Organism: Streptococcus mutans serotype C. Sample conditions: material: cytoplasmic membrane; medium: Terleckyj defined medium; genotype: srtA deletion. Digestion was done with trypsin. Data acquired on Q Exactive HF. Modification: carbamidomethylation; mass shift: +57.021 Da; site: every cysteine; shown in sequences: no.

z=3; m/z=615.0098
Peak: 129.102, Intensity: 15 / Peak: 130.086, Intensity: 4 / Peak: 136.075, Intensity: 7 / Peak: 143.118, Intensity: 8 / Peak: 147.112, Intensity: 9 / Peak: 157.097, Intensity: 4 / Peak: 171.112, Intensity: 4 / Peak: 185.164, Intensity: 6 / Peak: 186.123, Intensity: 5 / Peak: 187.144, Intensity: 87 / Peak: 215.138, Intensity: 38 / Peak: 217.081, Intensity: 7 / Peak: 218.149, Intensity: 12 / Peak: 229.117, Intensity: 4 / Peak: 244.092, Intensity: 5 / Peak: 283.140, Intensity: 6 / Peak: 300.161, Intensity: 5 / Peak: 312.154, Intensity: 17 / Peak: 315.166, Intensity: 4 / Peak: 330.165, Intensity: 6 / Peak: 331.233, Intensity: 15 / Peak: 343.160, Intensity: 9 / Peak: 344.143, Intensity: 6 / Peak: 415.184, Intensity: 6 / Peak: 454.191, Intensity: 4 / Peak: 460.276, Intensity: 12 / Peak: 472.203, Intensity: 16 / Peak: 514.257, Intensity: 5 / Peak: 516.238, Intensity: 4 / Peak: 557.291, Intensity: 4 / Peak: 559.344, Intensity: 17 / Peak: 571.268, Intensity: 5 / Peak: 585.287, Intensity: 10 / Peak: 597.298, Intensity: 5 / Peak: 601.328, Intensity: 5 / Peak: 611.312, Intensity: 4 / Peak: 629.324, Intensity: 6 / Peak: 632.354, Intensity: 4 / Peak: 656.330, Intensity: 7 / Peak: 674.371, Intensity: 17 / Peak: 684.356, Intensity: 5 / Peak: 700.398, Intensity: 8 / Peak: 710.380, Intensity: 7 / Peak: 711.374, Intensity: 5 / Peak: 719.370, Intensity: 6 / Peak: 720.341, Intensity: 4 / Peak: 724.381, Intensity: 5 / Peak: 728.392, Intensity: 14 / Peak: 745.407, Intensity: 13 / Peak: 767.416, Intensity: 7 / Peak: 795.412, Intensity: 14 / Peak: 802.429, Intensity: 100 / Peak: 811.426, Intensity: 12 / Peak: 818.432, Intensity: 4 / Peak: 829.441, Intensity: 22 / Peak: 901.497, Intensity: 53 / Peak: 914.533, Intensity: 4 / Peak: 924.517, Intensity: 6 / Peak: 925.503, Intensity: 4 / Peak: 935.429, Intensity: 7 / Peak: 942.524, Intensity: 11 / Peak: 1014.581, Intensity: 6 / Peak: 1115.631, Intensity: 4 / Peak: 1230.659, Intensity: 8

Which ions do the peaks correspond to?
y1 +K 147.11; y2 +A 218.15; y3 +I 331.23; y4 +E 460.28; y5 +V 559.34; y6 +D 674.37; y7 +A 745.41; y8 +G 802.43; y9 +V 901.50; y10 +I 1014.58; y11 +T 1115.63; y12 +D 1230.66; b2 +TL 215.14; b7 728.39; b8 +T 829.44; b9 +I 942.52; y1-H2O 129.10; y1-NH3 130.09; b7-H2O 710.38; b8-H2O 811.43; b9-H2O 924.52; b9-NH3 925.50; a2 187.14; a7 700.40; a9 914.53; internal-VG 157.10; internal-GK 186.12; internal-DT 217.08; internal-VE 229.12; internal-GAD 244.09; internal-DTI-H2O 312.15; internal-DTI 330.17; internal-VGAD 343.16; internal-DVE 344.14; internal-ADVE 415.18

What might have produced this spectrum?
TLVNGKDTIVGADVEIAK
Probability correct: 0.99

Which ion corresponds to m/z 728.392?
That's b7 at m/z 728.392, in other words the first 7 residues (TLVNGKD), charge 1+.